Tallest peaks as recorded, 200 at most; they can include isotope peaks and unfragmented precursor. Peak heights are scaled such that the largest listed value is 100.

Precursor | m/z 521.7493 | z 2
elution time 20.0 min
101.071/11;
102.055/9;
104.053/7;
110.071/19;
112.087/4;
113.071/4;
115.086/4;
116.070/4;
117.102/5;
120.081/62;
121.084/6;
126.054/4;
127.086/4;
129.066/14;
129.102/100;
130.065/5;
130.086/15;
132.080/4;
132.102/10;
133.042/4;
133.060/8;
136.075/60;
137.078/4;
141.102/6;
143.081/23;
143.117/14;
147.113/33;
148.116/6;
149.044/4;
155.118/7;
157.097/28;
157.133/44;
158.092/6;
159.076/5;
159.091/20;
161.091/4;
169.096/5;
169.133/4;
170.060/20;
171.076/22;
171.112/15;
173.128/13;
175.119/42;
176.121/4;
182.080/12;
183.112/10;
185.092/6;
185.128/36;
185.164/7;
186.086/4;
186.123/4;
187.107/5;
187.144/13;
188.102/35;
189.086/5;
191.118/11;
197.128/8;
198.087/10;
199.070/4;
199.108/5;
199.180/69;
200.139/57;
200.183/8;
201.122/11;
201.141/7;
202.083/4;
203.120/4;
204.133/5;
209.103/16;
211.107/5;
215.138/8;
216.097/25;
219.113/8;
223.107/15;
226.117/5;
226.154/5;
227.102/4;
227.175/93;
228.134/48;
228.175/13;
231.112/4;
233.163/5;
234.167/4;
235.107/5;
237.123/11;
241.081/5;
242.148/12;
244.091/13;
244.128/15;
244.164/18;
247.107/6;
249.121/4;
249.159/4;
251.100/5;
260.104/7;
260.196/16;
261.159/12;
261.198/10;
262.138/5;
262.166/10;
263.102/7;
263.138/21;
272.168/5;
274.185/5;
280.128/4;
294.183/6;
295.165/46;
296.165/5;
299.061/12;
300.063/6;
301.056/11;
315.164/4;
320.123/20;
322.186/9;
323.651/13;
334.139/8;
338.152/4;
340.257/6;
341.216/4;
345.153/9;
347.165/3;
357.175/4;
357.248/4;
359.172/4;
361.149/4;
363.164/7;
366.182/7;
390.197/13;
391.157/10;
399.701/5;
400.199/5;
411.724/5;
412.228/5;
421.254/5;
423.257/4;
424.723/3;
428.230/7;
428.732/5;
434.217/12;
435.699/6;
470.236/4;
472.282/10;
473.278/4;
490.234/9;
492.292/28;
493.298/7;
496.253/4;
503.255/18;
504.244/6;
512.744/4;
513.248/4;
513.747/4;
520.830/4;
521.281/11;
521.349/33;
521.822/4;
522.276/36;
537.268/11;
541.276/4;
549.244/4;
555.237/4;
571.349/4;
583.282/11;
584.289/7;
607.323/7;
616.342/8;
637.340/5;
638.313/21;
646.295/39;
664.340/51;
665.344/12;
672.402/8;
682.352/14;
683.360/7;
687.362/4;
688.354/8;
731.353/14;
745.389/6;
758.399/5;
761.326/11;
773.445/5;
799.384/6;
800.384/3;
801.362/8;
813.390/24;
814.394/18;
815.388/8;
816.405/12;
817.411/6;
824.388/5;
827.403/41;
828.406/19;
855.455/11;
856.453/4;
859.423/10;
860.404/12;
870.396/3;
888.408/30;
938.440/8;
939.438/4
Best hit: NTYGDAFVR
Confidence in the match: 99%
Modified residues: none
Elemental formula: C46H67N13O15
Monoisotopic mass: 1041.4880 Da
Share of listed intensity explained: 18%
Precursor neutral mass: 1041.484 Da
Peak identities:
y1 175.119
y2 274.185
y3 421.254
y4 492.292
y5 607.323
y6 664.340
y7 827.403
b2 216.097
y1-NH3 158.092
b2-H2O 198.087
b2-NH3 199.070
b3-H2O 361.149
a2 188.102
parent-H2O^2 512.744
immonium R-NH3 112.087
immonium F 120.081
immonium Y 136.075
immonium F iso1 121.084
immonium Y iso1 137.078
y1 iso1 176.121
y4 iso1 493.298
parent-H2O^2 iso1 513.248
parent-H2O^2 iso2 513.747
y6 iso1 665.344
y7 iso1 828.406

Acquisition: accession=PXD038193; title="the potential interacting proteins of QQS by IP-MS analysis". The sample derives from Arabidopsis thaliana. Conditions of this sample: material: anthers; time: flower stage 12-15; genotype: wild type; extract: anti-FLAG immunoprecipitation. The enzyme used for digestion was trypsin. Mass spectrometer: LTQ. Fragmentation method: HCD.